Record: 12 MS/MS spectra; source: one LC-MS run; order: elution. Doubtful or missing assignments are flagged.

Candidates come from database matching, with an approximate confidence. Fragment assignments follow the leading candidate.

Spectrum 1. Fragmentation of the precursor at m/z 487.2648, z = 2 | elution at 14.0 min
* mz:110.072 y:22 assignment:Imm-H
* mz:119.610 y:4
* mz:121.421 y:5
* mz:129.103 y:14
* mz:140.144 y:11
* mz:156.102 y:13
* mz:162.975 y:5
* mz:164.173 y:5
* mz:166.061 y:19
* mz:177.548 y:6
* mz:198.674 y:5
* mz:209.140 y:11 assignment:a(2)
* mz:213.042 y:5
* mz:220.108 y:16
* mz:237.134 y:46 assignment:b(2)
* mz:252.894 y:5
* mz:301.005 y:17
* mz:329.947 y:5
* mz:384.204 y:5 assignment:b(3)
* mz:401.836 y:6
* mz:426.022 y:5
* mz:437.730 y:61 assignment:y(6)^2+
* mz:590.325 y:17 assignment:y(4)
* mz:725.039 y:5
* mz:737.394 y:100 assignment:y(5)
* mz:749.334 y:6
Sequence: VHFK(lac)NTR (prob. 0.85)

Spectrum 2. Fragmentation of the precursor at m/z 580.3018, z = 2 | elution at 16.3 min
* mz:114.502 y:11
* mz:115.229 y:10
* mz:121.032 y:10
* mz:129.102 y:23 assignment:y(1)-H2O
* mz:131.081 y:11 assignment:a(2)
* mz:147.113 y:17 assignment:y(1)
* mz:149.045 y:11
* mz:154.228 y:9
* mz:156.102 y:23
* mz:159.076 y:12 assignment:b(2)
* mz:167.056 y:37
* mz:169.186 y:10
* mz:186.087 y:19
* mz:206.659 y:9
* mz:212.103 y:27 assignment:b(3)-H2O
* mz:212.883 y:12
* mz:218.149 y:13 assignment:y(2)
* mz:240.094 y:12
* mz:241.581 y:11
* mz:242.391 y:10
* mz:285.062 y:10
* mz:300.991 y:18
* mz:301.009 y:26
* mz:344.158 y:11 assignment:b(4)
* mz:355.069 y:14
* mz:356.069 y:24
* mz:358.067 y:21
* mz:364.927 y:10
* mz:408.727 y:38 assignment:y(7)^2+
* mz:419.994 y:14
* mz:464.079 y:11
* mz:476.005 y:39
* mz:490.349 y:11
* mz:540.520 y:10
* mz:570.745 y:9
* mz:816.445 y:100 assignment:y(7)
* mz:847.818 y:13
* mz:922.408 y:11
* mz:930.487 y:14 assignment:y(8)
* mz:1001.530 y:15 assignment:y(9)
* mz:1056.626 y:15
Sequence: ASANPDK(lac)VSAK (prob. 0.90)

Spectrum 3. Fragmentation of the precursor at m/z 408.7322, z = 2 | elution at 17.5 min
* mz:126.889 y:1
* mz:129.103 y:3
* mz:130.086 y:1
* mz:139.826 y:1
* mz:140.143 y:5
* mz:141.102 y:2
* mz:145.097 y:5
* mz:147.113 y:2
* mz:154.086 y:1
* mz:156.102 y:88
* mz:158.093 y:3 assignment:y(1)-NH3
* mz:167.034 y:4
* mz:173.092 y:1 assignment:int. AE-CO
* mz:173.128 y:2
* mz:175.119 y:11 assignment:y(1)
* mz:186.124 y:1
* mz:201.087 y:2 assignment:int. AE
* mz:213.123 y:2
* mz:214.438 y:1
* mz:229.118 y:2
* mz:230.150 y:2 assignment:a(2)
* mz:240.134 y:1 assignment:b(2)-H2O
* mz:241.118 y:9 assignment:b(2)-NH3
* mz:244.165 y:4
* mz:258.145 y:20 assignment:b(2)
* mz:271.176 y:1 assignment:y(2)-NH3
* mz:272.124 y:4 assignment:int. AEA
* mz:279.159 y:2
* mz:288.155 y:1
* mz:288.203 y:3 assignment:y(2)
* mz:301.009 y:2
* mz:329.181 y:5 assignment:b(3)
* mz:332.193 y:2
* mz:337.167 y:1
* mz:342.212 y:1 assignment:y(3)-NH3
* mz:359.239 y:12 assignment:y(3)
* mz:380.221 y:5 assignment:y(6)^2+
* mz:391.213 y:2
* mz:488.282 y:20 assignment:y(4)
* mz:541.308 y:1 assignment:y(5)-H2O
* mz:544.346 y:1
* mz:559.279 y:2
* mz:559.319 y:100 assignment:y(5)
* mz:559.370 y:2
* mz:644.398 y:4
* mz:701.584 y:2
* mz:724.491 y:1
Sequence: GK(lac)AEALR (prob. 0.75)

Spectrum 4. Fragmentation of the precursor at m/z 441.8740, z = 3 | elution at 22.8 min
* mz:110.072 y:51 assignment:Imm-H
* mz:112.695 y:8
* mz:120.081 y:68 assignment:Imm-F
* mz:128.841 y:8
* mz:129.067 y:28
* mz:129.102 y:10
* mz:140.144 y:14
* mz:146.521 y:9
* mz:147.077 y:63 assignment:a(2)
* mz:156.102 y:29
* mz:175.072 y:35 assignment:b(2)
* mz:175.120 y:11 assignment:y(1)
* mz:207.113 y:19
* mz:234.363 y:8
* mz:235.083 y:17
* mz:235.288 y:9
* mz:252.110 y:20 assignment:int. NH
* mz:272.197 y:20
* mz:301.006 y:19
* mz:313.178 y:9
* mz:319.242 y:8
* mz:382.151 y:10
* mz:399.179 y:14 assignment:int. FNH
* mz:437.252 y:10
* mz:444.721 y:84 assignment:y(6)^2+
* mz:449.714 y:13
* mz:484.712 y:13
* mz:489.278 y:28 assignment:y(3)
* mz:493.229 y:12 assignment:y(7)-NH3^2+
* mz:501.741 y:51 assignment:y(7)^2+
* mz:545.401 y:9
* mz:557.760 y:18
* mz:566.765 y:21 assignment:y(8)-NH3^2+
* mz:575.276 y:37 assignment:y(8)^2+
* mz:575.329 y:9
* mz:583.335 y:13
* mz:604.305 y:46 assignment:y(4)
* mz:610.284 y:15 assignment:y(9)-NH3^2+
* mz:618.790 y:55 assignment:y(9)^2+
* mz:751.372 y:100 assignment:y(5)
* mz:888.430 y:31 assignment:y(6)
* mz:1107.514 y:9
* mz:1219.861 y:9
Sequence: SSFNHFDK(lac)NR (prob. 0.80)

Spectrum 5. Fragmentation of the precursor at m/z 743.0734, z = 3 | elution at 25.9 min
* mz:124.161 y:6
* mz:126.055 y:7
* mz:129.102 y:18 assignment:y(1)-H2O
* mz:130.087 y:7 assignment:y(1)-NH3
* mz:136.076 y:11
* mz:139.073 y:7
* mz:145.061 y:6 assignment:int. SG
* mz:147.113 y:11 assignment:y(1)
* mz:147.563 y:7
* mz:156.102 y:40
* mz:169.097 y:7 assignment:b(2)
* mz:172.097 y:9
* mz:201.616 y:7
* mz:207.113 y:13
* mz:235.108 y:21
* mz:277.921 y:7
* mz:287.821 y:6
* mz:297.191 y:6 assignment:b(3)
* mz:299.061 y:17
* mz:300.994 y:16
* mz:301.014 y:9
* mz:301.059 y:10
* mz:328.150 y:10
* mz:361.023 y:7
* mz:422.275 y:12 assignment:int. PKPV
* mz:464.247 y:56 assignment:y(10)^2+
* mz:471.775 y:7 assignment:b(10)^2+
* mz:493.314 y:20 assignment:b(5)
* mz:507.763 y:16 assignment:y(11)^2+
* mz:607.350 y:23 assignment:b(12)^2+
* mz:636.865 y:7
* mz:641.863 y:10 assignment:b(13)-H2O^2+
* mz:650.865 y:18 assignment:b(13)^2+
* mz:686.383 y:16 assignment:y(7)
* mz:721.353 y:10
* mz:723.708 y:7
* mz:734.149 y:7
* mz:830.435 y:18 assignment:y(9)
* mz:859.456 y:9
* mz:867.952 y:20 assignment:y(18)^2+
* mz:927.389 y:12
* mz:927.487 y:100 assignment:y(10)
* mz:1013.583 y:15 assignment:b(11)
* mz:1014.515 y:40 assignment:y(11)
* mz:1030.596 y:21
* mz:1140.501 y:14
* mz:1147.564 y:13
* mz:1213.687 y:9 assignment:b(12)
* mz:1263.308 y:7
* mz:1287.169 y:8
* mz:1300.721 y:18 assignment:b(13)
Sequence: APKPVPPPASAK(lac)SPSGPATQAAK (prob. 0.40)

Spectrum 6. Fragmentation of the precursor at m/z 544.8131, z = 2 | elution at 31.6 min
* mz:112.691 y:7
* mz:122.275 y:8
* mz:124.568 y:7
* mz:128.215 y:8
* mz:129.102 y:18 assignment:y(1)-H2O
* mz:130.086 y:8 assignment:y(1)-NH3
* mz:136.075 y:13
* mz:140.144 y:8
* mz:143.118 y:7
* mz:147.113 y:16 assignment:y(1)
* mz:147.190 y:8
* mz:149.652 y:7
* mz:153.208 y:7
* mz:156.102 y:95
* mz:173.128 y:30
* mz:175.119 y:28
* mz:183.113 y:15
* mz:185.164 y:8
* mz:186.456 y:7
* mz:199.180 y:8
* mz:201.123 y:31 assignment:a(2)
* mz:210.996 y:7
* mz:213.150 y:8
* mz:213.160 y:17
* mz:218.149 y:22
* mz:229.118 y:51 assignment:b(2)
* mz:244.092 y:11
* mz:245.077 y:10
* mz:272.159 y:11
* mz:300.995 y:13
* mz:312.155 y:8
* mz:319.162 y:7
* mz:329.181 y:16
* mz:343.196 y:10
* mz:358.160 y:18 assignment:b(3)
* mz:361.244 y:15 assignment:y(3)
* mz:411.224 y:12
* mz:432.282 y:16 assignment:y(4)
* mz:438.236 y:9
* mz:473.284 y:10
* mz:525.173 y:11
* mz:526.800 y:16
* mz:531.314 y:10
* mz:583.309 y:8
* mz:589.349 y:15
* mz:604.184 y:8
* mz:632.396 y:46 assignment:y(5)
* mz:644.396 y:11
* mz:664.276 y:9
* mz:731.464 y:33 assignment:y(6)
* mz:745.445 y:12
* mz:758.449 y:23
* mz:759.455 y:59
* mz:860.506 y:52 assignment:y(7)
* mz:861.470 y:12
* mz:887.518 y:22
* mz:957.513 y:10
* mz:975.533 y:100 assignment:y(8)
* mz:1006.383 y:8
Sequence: IDEVK(lac)ATIK (prob. 0.90)

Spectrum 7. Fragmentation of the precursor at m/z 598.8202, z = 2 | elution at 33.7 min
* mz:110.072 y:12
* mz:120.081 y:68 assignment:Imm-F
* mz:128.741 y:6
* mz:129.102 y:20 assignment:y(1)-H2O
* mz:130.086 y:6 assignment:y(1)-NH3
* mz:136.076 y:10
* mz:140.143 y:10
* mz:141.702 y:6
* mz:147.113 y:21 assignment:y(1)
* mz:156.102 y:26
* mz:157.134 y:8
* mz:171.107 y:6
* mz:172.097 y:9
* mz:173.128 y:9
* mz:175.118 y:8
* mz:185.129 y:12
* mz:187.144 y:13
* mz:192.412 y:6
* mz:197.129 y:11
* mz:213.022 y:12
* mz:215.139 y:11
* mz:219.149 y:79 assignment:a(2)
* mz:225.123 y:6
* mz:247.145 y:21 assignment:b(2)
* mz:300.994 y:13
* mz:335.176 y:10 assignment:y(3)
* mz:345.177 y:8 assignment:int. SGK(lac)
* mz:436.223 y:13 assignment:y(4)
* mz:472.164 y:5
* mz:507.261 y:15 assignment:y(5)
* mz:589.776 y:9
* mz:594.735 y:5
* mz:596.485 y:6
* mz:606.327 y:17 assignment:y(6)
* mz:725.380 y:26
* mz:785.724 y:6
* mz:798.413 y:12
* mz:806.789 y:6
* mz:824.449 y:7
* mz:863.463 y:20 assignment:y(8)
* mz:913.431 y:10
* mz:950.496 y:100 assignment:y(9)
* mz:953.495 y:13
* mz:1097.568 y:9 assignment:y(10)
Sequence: VFSGK(lac)VATGMK (prob. 0.90)

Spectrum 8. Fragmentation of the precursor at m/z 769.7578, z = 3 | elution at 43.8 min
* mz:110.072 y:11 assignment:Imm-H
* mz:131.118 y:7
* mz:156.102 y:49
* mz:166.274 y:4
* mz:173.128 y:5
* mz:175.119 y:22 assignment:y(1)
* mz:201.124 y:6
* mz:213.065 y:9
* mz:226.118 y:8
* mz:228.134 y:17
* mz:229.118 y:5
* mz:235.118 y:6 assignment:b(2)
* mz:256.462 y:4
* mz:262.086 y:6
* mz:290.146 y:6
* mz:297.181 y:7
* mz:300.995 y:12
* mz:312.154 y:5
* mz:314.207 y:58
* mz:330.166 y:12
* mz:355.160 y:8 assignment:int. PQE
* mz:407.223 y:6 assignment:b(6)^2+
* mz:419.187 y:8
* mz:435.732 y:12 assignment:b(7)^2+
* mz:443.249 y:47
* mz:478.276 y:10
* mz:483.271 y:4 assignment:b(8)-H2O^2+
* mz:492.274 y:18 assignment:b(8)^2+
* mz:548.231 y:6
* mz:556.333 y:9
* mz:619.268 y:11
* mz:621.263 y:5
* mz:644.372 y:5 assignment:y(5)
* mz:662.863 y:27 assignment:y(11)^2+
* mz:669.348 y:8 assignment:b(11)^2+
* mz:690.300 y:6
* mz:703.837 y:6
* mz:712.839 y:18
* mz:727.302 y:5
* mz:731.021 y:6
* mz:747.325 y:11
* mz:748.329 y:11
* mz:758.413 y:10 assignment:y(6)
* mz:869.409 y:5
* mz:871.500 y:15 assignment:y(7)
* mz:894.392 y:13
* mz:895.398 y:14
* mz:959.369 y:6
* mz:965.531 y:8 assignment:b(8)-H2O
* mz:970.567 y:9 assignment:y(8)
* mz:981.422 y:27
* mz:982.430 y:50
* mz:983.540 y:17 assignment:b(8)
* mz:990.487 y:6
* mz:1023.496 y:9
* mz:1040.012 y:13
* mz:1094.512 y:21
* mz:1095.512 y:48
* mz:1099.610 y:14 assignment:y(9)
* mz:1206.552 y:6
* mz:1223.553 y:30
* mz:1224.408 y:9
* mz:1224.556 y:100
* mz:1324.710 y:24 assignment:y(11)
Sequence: HPIK(lac)HQGLPQEVLNENLLR (prob. 0.85)

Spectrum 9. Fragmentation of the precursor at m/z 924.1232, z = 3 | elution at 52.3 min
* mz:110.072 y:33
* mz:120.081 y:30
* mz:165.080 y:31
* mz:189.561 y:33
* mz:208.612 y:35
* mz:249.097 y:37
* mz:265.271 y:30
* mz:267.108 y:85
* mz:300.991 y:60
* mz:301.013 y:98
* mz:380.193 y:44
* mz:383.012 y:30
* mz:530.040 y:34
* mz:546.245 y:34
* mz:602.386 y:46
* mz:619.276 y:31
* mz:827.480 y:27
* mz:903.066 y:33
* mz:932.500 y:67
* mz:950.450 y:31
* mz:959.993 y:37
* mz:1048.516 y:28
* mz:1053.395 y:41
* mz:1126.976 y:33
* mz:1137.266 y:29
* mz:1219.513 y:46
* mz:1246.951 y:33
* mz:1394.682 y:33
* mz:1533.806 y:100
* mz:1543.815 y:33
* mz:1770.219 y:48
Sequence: none found

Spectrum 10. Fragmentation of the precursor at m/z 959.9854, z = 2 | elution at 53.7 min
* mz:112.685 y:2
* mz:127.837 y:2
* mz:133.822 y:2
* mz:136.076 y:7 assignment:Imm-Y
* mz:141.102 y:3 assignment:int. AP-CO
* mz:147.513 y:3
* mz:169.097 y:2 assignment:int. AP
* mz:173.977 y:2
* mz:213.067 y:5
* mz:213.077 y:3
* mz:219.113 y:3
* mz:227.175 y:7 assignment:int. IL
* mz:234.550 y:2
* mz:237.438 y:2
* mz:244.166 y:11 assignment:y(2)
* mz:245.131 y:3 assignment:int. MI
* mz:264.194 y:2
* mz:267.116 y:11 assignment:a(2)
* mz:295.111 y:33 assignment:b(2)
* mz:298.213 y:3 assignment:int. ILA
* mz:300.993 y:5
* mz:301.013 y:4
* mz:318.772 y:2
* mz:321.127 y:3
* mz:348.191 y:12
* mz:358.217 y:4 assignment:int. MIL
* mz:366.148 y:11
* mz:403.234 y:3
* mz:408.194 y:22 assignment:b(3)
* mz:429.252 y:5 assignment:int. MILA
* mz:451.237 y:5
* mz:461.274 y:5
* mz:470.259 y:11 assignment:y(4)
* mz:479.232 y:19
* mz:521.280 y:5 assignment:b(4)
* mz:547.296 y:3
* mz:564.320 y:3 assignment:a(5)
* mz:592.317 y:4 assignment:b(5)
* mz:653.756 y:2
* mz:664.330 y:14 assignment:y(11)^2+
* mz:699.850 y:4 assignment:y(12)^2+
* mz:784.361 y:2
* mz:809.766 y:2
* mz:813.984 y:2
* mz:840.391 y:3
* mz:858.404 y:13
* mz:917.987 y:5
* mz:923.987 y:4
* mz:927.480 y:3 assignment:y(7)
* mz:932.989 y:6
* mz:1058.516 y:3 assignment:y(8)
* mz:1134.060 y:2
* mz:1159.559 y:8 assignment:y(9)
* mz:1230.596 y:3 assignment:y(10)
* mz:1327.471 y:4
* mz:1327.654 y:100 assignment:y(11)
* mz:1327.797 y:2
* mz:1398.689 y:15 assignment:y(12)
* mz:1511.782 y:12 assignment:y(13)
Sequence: YMILAPATMQK(lac)EPEPK (prob. 0.85)

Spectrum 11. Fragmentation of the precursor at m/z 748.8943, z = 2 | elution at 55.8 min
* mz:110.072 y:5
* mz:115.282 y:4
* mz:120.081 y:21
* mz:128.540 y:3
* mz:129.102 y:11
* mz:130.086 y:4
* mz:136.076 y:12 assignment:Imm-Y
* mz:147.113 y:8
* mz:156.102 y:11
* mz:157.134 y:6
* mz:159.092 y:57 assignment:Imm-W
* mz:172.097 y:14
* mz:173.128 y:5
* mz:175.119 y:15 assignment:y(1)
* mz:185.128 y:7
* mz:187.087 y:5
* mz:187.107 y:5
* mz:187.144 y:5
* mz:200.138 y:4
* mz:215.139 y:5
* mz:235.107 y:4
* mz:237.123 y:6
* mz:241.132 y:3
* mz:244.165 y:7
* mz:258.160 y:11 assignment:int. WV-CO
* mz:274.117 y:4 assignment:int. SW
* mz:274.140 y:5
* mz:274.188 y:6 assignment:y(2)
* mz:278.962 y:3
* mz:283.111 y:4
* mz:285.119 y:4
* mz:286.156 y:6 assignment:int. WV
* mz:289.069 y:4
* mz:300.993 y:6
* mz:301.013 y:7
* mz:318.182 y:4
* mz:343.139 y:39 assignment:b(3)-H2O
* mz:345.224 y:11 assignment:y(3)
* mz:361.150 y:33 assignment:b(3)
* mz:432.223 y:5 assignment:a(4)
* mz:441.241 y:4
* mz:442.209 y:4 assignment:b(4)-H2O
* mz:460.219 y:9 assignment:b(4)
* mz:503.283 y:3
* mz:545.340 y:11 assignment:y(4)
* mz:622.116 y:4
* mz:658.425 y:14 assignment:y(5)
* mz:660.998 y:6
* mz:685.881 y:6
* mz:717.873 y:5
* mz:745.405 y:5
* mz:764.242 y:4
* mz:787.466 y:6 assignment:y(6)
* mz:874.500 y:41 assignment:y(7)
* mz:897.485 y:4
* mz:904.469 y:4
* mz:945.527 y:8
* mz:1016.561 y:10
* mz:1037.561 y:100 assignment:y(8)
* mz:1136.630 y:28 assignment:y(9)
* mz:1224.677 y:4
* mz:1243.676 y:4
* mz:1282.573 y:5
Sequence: SSWVYSELK(lac)AVR (prob. 0.90)

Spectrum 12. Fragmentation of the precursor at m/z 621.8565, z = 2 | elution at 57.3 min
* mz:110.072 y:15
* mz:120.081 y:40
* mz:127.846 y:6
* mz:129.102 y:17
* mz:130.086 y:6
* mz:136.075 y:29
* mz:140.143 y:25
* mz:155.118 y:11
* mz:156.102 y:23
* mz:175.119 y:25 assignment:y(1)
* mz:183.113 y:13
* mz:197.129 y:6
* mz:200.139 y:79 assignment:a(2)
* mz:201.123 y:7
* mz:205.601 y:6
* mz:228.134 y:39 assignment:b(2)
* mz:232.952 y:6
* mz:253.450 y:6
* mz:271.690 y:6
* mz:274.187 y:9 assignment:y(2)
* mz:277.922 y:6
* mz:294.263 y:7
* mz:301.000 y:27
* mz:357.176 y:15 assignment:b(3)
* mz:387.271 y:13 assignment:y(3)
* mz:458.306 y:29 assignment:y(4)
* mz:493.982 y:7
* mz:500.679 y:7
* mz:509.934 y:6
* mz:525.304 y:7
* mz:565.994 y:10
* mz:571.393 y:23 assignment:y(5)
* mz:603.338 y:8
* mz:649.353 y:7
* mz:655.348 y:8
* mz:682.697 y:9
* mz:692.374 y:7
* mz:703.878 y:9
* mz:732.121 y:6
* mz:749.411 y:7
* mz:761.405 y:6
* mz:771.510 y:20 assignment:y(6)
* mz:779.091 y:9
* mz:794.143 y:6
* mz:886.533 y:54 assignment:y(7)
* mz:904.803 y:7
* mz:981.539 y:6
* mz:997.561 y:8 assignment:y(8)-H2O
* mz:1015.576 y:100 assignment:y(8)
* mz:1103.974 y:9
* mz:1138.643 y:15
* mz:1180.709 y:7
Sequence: NLEDK(lac)IALVR (prob. 0.90)

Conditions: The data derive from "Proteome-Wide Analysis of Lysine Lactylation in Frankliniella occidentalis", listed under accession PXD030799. Species sampled: Frankliniella sp. BIOUG14947-G11. The sample: material: whole insect; extract: anti-lactyllysine immunoaffinity enrichment. enzyme=trypsin. Data were collected with HCD fragmentation on Q Exactive HF.